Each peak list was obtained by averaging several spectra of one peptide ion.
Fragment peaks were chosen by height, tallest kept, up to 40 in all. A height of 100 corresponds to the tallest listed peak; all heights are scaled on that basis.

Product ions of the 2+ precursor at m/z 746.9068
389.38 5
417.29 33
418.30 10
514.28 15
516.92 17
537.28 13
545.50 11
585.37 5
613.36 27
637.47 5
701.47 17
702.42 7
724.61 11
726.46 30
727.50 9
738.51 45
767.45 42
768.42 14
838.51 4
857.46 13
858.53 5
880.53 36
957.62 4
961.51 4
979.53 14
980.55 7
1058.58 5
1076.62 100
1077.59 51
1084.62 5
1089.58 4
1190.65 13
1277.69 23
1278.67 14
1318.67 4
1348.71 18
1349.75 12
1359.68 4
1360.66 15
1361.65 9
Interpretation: (+144.10)-ASNPVIMVQAYR
Match probability: 99%
Chemical formula: C63[13C]3H109N18[15N]O18S; Calculated monoisotopic mass: 1491.7990 Da; Matched intensity: 73%; Backbone bonds with an ion: 10 of 11; From protein: 4-hydroxy-3-methylbut-2-en-1-yl diphosphate synthase (ferredoxin), chloroplastic (ISPG, F4K0E8); Position in protein: 282-293; Species: Arabidopsis thaliana; Residues whose order the peaks leave open: A10-Y11
Explained peaks: 537.28: y_4, 767.45: y_6, 880.53: y_7, 979.53: y_8, 1076.62: y_9, 1190.65: y_10, 1277.69: y_11, 417.29: b_3, 514.28: b_4, 613.36: b_5, 726.46: b_6, 857.46: b_7, 1084.62: b_9, 1318.67: b_11, 961.51: y_8-H2O, 1058.58: y_9-H2O, 389.38: a_3, 585.37: a_5, 418.30: b_3 iso1, 727.50: b_6 iso1, 768.42: y_6 iso1, 858.53: b_7 iso1, 980.55: y_8 iso1, 1077.59: y_9 iso1, 1278.67: y_11 iso1

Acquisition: The biological source of the sample is Arabidopsis thaliana. Method used for fragmentation: CID. Fragment tolerance: 0.5 m/z.